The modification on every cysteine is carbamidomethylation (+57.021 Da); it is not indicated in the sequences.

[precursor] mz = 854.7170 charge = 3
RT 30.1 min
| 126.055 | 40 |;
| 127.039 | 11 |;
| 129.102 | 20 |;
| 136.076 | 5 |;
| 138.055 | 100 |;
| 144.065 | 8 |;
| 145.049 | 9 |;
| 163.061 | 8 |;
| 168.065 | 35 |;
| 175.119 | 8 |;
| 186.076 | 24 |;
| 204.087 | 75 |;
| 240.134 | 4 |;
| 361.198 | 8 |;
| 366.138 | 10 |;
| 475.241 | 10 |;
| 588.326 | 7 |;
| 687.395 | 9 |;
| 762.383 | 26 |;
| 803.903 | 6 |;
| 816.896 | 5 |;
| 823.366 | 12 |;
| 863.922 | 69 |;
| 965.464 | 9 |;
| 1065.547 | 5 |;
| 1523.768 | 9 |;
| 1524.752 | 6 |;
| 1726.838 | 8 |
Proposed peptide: KENSSYQVINWR with an N-glycan of about 1038 Da, composition not settled 0.90
Observed mass: 2561.129 Da
Identified fragments:
m/z 136.076: immonium Y
m/z 138.055: HexNAc fragment oxonium
m/z 144.065: HexNAc fragment oxonium
m/z 168.065: HexNAc-2H2O oxonium
m/z 175.119: y1
m/z 186.076: HexNAc-H2O oxonium
m/z 204.087: HexNAc oxonium
m/z 240.134: b2-H2O
m/z 361.198: y2
m/z 366.138: HexHexNAc oxonium
m/z 475.241: y3
m/z 588.326: y4
m/z 687.395: y5
m/z 762.383: Y0++
m/z 863.922: Y1++
m/z 965.464: Y2++
m/z 1065.547: y8
m/z 1523.768: Y0
m/z 1726.838: Y1

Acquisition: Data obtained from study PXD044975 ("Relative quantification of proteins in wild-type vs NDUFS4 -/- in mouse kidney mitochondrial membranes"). Sample species: Mus musculus. Sample conditions: material: kidney mitochondrial membranes; genotype: wild type; health: healthy; time: age 4-5 weeks. Digestion enzyme: trypsin. The instrument was Q Exactive HF, and the fragmentation method was HCD.